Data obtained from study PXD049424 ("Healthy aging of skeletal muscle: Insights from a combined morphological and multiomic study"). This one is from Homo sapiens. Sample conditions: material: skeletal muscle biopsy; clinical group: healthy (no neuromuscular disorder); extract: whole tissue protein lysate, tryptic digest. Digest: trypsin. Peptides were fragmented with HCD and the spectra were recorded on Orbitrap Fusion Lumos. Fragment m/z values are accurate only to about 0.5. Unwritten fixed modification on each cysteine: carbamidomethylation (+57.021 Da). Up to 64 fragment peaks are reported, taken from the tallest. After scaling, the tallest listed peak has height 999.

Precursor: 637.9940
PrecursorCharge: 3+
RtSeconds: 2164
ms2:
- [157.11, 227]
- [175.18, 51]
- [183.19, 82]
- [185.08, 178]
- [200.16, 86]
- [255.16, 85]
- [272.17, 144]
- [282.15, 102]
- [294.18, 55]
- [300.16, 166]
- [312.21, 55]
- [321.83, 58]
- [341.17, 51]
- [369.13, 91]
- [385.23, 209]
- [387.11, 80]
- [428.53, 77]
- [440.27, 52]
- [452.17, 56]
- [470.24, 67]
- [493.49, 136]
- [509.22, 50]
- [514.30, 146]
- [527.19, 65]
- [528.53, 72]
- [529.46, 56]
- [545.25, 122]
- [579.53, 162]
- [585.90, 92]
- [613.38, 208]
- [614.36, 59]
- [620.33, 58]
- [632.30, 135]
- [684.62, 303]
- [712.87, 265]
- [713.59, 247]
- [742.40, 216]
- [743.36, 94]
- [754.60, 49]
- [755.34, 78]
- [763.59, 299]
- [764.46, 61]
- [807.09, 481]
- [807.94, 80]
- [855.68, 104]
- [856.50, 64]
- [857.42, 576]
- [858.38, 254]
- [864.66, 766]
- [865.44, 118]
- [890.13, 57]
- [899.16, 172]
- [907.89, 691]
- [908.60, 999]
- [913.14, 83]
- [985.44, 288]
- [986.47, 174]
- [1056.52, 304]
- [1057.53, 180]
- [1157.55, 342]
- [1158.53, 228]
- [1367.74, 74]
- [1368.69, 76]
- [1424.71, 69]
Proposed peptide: PSDSTGPITAKDEVELPR, probability 99%
Monoisotopic mass: 1910.9585 Da
Backbone bonds with an ion: 16 of 17
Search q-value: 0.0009
Species: Homo sapiens
Fragment matches:
157.11,a2 or y1-H2O
175.18,y1
185.08,b2
255.16,y2-NH3
272.17,y2
282.15,b3-H2O
300.16,b3
369.13,b4-H2O
385.23,y3
387.11,b4
493.49,y8++
509.22,y14+++
514.30,y4
527.19,b6-H2O
545.25,b6
579.53,y10++
585.90,b12++
613.38,y5
614.36,y5 13C
632.30,p-H2O+++
684.62,y12++
712.87,y13++
742.40,y6
743.36,y6 13C
754.60,y14-H2O++
755.34,b8
763.59,y14++
807.09,y15++
857.42,y7
858.38,y7 13C
864.66,y16++
899.16,y17-H2O++
907.89,y17++
985.44,y8
986.47,y8 13C
1056.52,y9
1057.53,y9 13C
1157.55,y10
1158.53,y10 13C
1367.74,y12
1368.69,y12 13C
1424.71,y13